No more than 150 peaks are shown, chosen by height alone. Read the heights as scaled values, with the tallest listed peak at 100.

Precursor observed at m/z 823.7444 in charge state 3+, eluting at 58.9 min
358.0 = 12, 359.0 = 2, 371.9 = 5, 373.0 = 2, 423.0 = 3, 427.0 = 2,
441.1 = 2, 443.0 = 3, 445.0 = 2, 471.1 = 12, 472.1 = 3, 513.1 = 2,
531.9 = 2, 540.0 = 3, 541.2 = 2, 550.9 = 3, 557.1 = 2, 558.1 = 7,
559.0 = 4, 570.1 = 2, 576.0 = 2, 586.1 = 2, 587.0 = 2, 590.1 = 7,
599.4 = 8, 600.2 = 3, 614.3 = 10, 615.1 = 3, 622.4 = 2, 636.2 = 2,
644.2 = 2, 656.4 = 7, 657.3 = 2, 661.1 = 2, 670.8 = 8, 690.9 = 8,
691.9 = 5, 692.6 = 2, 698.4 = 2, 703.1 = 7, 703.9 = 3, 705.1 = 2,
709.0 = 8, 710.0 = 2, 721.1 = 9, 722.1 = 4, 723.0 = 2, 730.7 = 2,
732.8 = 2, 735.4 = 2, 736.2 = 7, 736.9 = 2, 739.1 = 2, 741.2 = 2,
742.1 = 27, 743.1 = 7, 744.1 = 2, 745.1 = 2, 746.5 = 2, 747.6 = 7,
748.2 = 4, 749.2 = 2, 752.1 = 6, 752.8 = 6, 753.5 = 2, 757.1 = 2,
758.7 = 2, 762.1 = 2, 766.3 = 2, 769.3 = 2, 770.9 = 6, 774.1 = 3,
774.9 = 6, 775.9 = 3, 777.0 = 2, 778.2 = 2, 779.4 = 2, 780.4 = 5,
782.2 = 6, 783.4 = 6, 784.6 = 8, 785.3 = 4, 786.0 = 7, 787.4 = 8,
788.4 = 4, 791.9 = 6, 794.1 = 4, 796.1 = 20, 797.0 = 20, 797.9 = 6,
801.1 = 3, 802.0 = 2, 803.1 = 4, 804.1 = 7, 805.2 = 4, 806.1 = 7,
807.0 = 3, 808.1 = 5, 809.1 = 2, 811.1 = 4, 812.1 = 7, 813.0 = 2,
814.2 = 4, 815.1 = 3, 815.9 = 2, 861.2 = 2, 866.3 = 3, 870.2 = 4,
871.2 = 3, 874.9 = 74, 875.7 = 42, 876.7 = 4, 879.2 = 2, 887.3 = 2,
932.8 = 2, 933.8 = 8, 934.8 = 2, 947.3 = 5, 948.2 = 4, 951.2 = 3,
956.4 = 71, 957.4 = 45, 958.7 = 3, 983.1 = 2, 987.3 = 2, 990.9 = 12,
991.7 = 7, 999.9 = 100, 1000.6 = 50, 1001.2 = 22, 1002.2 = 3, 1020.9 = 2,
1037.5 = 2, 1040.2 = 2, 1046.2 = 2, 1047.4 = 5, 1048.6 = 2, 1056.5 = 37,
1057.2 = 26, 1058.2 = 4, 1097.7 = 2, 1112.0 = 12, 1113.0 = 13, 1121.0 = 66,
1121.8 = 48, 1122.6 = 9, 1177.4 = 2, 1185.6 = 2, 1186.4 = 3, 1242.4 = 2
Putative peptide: VEELSYTGSYLDIEKPINAGDR
Assignment confidence: 99%
Modifications: none
Elemental formula: C108H169N27O39
Theoretical neutral mass: 2468.2071 Da
Precursor mass error: +1.7 ppm
Observed mass: 2468.211 Da
Fragment assignments:
b3 358.0
b3 iso1 359.0
b4 471.1
b4 iso1 472.1
b5 558.1
y11^2 614.3
b6 721.1
b6 iso1 722.1
y7 742.1
y7 iso1 743.1
y14^2 796.1
y16^2 874.9
b8 879.2
y17^2 956.4
y18-H2O^2 990.9
y18^2 999.9
y19^2 1056.5
y20-H2O^2 1112.0
y20^2 1121.0

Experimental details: Digested with trypsin. Which fragmentation method? CID. MS2 resolution: low (0.5 m/z tolerance).